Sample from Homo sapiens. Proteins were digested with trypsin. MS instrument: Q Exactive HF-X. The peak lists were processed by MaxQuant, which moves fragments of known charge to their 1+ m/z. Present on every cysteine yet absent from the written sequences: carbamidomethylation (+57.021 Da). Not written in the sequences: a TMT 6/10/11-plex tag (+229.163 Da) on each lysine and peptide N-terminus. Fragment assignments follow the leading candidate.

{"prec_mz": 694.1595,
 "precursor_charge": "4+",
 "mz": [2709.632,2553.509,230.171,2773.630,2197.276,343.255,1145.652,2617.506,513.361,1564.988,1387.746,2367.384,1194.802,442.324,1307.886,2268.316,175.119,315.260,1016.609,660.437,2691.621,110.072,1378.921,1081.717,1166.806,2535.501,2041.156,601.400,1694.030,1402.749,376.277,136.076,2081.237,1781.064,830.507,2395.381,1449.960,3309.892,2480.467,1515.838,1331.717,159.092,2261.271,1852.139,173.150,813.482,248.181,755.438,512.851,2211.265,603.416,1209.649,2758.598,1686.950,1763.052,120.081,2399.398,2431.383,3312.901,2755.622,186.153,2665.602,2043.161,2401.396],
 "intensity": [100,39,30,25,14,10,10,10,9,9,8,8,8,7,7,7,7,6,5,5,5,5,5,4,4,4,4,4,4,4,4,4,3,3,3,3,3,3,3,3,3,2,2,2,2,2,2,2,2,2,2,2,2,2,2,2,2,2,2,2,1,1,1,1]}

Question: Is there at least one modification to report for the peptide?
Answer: Yes, modified as follows: oxidation on M18.

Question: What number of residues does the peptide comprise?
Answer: 21 residues.

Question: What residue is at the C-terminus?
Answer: Arginine (R).

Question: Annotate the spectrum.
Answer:
230.171 → whole tag
2773.630 → p
2197.276 → y(18)-CH4SO
343.255 → b(1)
1145.652 → y(9)-CH4SO
513.361 → b(3)
1564.988 → b(12)
2367.384 → y(20)-CH4SO
1194.802 → b(8)
442.324 → b(2)
1307.886 → b(9)
2268.316 → y(19)-CH4SO
175.119 → y(1)
315.260 → a(1)
1016.609 → y(8)-CH4SO
1378.921 → b(10)
1081.717 → b(7)
1166.806 → a(8)
1694.030 → b(13)
1402.749 → y(12)-CH4SO
1781.064 → b(14)
830.507 → y(6)-CH4SO
1449.960 → b(11)
1515.838 → y(13)-CH4SO
1331.717 → y(11)-CH4SO
2261.271 → y(18)
512.851 → b(6)²⁺
603.416 → y(3)
1209.649 → y(9)
1763.052 → b(14)-H2O
2431.383 → y(20)

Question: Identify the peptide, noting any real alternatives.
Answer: IVAPGKGILAADESVGSM(ox)AKR
Confidence in the match: 99%

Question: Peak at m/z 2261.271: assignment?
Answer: mz=2261.271; ion=y(18); description=the last 18 residues (PGKGILAADESVGSMAKR), charge 1+